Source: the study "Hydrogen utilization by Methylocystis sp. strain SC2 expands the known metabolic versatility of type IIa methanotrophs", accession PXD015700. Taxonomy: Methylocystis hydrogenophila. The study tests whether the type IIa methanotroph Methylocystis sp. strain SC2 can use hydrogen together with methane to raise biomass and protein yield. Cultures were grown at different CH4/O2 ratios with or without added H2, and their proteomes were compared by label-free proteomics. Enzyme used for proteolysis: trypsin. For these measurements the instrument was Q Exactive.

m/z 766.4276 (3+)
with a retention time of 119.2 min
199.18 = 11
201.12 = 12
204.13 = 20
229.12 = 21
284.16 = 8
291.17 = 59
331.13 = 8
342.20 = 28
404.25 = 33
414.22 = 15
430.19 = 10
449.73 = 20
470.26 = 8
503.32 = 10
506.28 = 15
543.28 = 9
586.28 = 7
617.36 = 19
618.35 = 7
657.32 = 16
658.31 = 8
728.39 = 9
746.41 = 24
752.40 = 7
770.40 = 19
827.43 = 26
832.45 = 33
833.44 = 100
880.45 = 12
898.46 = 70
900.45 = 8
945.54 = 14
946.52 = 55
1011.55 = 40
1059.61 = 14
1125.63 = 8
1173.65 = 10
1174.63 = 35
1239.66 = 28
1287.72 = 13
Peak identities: 201.12 -> int(IS); 204.13 -> y2; 229.12 -> int(ID); 291.17 -> y3; 342.20 -> int(IID); 404.25 -> y4; 503.32 -> y5; 586.28 -> b6; 617.36 -> y6; 657.32 -> b7; 728.39 -> y7-NH3; 752.40 -> b8-H2O; 770.40 -> b8; 827.43 -> b9; 832.45 -> y8; 880.45 -> b10-H2O; 898.46 -> b10; 945.54 -> y9; 1011.55 -> b11; 1173.65 -> y11; 1239.66 -> b13
Peptide: SP(ox)VSAQALGAIIDLISQNVISGK
Match probability: 0.40
Precursor neutral mass: 2296.261 Da